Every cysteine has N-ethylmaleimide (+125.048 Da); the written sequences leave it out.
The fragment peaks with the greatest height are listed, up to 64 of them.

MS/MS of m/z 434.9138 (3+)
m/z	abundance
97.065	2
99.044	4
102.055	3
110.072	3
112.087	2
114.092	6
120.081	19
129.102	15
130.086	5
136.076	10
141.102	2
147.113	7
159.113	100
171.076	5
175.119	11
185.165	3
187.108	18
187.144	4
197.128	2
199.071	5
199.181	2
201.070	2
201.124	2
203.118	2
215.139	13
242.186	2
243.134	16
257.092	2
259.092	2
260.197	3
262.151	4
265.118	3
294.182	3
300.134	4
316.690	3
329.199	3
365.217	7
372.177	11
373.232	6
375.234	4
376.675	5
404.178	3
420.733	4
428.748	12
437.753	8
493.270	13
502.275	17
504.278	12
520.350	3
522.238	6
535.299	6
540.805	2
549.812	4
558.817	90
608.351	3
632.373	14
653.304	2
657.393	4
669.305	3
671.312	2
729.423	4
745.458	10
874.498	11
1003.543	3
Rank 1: SVLEELKEISR [99%]
Modifications: none | Mass error: +0.4 ppm | Share of listed intensity explained: 70% | Bonds covered: 10 of 10 | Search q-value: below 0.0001 | Protein: LD43047p (Dmel\CG14712, Q9VGL0) | Protein positions: 199-209 | Protein's organism: Drosophila melanogaster | Measured neutral mass: 1301.720 Da | Order not shown by the fragments: none
Identified fragments: 102.06 (immonium E), 112.09 (immonium R-NH3), 159.11 (a2), 175.12 (y1), 187.11 (b2), 201.12 (IS internal), 215.14 (LE-CO internal), 242.19 (LK internal), 243.13 (LE internal), 259.09 (EE internal), 262.15 (y2), 316.69 (y5^2+), 372.18 (LEE internal), 373.23 (y6^2+), 375.23 (y3), 428.75 (y7-H2O^2+), 437.75 (y7^2+), 493.27 (y8-H2O^2+), 502.28 (y8^2+), 504.28 (y4), 549.81 (y9-H2O^2+), 558.82 (y9^2+), 608.35 (y10^2+), 632.37 (y5), 745.46 (y6), 874.50 (y7), 1003.54 (y8)

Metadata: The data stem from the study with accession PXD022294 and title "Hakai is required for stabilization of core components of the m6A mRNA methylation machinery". The sample derives from Drosophila melanogaster. Protease: trypsin. MS2 spectra: HCD, acquired on Q Exactive Plus.